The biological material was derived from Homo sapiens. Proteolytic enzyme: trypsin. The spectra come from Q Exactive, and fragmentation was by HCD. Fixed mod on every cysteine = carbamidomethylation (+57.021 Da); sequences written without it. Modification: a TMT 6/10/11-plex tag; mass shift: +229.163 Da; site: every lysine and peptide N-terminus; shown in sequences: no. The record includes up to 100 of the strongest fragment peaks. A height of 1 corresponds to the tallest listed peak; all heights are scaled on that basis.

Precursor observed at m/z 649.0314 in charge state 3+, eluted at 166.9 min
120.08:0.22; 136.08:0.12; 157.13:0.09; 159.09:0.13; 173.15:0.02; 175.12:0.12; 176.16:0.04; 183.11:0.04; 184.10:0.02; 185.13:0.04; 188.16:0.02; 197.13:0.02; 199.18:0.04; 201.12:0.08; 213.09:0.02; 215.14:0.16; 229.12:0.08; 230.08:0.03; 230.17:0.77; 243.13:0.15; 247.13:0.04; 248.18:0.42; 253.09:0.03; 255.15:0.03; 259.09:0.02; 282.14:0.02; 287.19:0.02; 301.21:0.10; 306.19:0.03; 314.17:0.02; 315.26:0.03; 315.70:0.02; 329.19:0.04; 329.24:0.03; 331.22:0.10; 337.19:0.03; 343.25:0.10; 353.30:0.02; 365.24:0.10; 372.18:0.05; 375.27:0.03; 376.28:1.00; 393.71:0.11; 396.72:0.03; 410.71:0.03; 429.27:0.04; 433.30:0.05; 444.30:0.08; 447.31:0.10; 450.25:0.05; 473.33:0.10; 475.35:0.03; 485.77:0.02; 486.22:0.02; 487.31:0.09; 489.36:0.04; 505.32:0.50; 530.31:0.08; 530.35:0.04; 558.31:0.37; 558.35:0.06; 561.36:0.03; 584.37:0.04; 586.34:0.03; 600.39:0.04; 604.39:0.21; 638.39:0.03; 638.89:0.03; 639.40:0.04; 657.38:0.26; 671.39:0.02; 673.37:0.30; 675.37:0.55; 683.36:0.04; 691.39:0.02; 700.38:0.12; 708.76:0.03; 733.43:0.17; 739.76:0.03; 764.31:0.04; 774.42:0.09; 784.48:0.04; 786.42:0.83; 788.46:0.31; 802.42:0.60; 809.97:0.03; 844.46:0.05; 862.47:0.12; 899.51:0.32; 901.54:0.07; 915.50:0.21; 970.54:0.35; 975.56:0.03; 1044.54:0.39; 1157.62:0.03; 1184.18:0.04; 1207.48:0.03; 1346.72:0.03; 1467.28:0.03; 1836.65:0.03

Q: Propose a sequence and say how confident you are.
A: AQEVELALEEVEK
ID confidence: 0.99

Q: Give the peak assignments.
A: 376.28 is y1 +K, 505.32 is y2 +E, 604.39 is y3 +V, 733.43 is y4 +E, 862.47 is y5 +E, 975.56 is y6 +L, 301.21 is b1 +A, 429.27 is b2 +Q, 558.31 is b3 +E, 657.38 is b4 +V, 786.42 is b5 +E, 899.51 is b6 +L, 970.54 is b7 +A, 487.31 is y2-H2O, 844.46 is y5-H2O, 530.31 is a3, 314.17 is internal ELA, 372.18 is internal LEE, 486.22 is internal QEVE, 230.17 is cleaved tag

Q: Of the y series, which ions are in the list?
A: y1, y2, y3, y4, y5 and y6.

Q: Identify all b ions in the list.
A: b1, b2, b3, b4, b5, b6 and b7.

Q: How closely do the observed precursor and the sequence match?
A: The deviation from the calculated m/z of 649.0346 is -5.0 ppm.